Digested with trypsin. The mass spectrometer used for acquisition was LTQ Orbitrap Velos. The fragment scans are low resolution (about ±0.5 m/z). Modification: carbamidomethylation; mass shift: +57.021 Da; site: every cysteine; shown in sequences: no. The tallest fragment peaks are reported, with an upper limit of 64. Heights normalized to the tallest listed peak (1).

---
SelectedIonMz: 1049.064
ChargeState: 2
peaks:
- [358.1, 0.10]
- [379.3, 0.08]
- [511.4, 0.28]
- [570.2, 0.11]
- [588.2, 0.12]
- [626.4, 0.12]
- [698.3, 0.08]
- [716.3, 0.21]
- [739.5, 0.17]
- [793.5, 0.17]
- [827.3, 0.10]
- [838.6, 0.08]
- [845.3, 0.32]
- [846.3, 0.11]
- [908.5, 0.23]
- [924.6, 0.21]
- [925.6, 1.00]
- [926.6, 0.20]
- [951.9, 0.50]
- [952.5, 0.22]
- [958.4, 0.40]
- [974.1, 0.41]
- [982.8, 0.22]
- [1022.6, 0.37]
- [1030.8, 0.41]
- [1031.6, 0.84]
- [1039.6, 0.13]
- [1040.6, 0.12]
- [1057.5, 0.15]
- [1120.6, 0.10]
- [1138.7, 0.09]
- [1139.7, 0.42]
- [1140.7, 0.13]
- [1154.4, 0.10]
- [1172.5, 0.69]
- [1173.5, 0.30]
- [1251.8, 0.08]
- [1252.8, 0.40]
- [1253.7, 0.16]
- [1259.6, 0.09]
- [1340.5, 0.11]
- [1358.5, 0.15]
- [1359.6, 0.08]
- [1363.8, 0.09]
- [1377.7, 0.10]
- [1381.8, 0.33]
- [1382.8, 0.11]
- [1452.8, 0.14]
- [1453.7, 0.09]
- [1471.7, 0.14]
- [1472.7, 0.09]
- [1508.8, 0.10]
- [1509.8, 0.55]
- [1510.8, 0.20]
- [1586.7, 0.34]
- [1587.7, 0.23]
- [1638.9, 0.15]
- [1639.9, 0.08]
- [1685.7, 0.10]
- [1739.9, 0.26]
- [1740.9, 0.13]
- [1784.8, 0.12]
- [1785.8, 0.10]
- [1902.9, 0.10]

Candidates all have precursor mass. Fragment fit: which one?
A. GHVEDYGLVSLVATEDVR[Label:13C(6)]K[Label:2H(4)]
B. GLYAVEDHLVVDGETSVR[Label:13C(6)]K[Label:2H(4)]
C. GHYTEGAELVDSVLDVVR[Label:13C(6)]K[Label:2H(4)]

C, i.e. GHYTEGAELVDSVLDVVR[Label:13C(6)]K[Label:2H(4)]. Ion matches (b and y): 8 for A, 3 for B and 31 for C.

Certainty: 0.99
Interpreted peaks: {"511.4": "y4", "626.4": "y5", "739.5": "y6", "838.6": "y7", "925.6": "y8", "1139.7": "y10", "1252.8": "y11", "1381.8": "y12", "1452.8": "y13", "1509.8": "y14", "1638.9": "y15", "1739.9": "y16", "1902.9": "y17", "951.9": "y17^2", "358.1": "b3", "588.2": "b5", "716.3": "b7", "845.3": "b8", "958.4": "b9", "1057.5": "b10", "1172.5": "b11", "1259.6": "b12", "1358.5": "b13", "1471.7": "b14", "1586.7": "b15", "1685.7": "b16", "1784.8": "b17", "974.1": "b18^2", "908.5": "y8-NH3", "1363.8": "y12-H2O", "570.2": "b5-H2O", "698.3": "b7-H2O", "827.3": "b8-H2O", "1154.4": "b11-H2O", "1340.5": "b13-H2O", "846.3": "b8 isotope", "926.6": "y8 isotope", "1140.7": "y10 isotope", "1173.5": "b11 isotope", "1253.7": "y11 isotope", "1359.6": "b13 isotope", "1382.8": "y12 isotope", "1453.7": "y13 isotope", "1472.7": "b14 isotope", "1510.8": "y14 isotope", "1587.7": "b15 isotope", "1639.9": "y15 isotope", "1740.9": "y16 isotope", "1785.8": "b17 isotope"}